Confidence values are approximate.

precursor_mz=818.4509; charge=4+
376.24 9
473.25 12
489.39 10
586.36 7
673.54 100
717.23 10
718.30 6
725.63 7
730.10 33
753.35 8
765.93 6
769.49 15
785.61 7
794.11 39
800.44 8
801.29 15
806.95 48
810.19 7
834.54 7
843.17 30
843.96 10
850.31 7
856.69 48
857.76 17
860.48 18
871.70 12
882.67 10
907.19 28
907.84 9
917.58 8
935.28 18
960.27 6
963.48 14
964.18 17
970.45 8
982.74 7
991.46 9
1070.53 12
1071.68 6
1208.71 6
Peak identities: y1 +K(+229.16) at 376.24 | y2 +L at 489.39 | y10++ at 673.54 | y11++ +L at 730.10 | y13++ +GA at 794.11 | y15++ +NL at 907.84 | b6 at 856.69 | b13++ at 843.17 | b14++ +G at 871.70 | b15++ +A at 907.19 | b6 M+1 at 857.76
Putative IDs:
  (+229.16)-FIGPLVPM(+15.99)LDENLGALPPAVEESM(+15.99)LK(+229.16), strong
PTMs: a TMT 6/10/11-plex tag on the N-terminus, oxidation on M8, oxidation on M24 and a TMT 6/10/11-plex tag on K26 | Monoisotopic mass: 3269.7697 Da | Explained intensity: 51% | Bond coverage: 8 of 25 | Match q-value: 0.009 | Protein: Ubiquitinconjugating enzyme subfamily protein (PAPYR_6789, A0ABQ8UK41) | Residues: 458-483 | Organism: Paratrimastix pyriformis | Precursor neutral mass: 3269.774 Da

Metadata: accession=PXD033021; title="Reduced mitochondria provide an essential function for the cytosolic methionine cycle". Source species: Paratrimastix pyriformis. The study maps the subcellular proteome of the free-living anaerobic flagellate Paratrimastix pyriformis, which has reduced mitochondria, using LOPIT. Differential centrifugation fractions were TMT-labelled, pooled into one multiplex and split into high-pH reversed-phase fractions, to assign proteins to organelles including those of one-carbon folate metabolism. Proteolysis was carried out with trypsin. Spectra were acquired by CID fragmentation; the instrument was Orbitrap Fusion. Fragment m/z values are accurate only to about 0.5.